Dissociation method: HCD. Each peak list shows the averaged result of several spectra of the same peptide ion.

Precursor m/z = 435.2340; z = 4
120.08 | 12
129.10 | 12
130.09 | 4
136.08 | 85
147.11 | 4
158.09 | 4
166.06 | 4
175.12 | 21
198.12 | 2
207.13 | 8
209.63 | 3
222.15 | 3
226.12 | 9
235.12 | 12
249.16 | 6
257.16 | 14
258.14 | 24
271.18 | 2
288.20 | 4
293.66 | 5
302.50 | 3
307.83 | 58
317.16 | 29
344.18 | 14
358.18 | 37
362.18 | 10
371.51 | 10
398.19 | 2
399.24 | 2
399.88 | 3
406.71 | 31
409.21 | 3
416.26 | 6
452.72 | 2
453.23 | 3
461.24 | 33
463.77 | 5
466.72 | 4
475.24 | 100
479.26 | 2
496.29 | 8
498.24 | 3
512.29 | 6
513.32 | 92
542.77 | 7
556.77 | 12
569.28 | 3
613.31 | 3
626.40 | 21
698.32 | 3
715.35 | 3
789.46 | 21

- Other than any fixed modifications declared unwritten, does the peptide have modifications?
  No reportable modification.

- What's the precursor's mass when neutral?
  1736.907 Da. Working: subtract the proton mass 1.00728 from the m/z, then multiply by 4.

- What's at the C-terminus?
  Arginine [R].

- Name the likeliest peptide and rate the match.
  RRSDAEPHYLPQLR
Assignment confidence: high

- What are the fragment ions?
  136.08 imm. Y, 158.09 y1-NH3, 175.12 y1, 198.12 int. PQ-CO, 207.13 int. PH-CO, 226.12 int. PQ, 235.12 int. PH, 257.16 y4++, 258.14 b4++, 271.18 y2-NH3, 288.20 y2, 293.66 b5++, 317.16 b8+++, 358.18 b6++, 371.51 b9+++, 398.19 int. PHY, 399.24 y3-NH3, 406.71 b7++, 409.21 b10+++, 416.26 y3, 463.77 y7++, 466.72 b8-NH3++, 475.24 b8++, 496.29 y4-NH3, 498.24 b4-NH3, 512.29 y8++, 513.32 y4, 556.77 b9++, 569.28 b5-NH3, 613.31 b10++, 626.40 y5, 698.32 b6-NH3, 715.35 b6, 789.46 y6

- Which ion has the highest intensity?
  You are looking at b8++ at m/z 475.24, which corresponds to the first 8 residues (RRSDAEPH), charge 2+.

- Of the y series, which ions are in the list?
  y1, y2, y3, y4, y5, y6, y7 and y8.